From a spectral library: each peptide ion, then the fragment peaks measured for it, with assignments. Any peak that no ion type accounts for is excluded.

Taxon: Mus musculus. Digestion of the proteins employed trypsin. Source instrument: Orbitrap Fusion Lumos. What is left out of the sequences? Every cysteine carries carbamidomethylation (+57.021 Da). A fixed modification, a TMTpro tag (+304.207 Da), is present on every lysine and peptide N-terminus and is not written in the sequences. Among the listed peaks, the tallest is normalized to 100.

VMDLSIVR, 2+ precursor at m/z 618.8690
(158.0920, 11) y1-NH3
(175.1185, 64) y1
(257.1601, 12) y2-NH3
(274.1869, 6) y2
(305.2138, 40) tag ion
(376.2872, 17) a1
(404.2821, 58) b1
(535.3224, 6) b2
(587.3864, 100) y5
(650.3488, 38) b3
(763.4313, 11) b4
(832.4525, 27) b5-H2O
(850.4643, 26) b5
(945.5356, 7) b6-H2O
(1236.7278, 79) precursor
How sure: 99%

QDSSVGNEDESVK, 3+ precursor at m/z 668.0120
(305.2135, 36) tag ion
(433.2718, 13) b1
(451.3187, 100) y1
(548.2985, 21) b2
(550.3867, 17) y2
(635.3291, 14) b3
(637.4193, 16) y3
(662.3392, 13) precursor-NH3+++
(694.3662, 9) a4
(704.3502, 26) b4-H2O
(722.3621, 42) b4
(766.4609, 5) y4
(793.4355, 9) a5
(803.4204, 6) b5-H2O
(821.4293, 14) b5
(878.4550, 14) b6
(881.4892, 7) y5
How sure: 99%